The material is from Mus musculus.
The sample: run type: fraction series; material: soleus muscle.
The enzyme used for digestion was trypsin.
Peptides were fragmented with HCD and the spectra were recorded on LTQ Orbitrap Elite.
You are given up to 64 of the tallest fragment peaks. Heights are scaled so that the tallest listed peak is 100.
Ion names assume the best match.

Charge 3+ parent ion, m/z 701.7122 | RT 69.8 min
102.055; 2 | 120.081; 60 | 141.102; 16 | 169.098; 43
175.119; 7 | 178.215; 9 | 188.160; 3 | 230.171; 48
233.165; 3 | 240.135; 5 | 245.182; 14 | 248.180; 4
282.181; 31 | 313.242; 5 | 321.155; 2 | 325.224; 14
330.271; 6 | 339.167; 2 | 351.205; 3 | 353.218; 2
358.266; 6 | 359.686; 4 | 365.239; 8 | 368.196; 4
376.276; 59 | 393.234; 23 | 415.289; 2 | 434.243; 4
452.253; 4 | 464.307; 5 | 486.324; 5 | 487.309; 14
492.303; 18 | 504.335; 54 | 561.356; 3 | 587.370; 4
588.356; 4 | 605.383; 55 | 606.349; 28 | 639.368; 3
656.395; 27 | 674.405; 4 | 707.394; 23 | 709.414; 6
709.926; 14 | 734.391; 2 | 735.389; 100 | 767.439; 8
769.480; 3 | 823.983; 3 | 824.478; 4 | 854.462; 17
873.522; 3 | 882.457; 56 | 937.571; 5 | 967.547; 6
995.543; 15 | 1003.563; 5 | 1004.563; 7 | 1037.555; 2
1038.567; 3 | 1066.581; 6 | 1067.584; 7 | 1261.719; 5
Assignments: 376.276 -> y1; 504.335 -> y2; 605.383 -> y3; 1037.555 -> y7; 393.234 -> b1; 492.303 -> b2; 606.349 -> b3; 735.389 -> b4; 882.457 -> b5; 995.543 -> b6; 1066.581 -> b7; 358.266 -> y1-H2O; 486.324 -> y2-H2O; 487.309 -> y2-NH3; 587.370 -> y3-H2O; 588.356 -> y3-NH3; 365.239 -> a1; 464.307 -> a2; 707.394 -> a4; 854.462 -> a5; 967.547 -> a6; 141.102 -> int(AP-CO); 169.098 -> int(AP); 240.135 -> int(APA); 282.181 -> int(LAP); 353.218 -> int(LAPA); 102.055 -> E immonium; 120.081 -> F immonium; 230.171 -> tag ion; 1038.567 -> y7 iso1; 1067.584 -> b7 iso1
Potential peptides:
1. [TMT6plex]-YVNEFLAPALC[Trioxidation]TQK[TMT6plex] | 0.85
Mods: a TMT 6/10/11-plex tag on the N-terminus, trioxidation on C11 and a TMT 6/10/11-plex tag on K14
Formula: C89[13C]8H153N19[15N]2O28S
Calculated monoisotopic mass: 2102.1124 Da
Cleavages seen: 10 of 13
Protein: phosphopyruvate hydratase (Eno1, B0QZL1)
Location: 68-81
Protein's organism: Mus musculus
Stretches of unproven order: P8-C11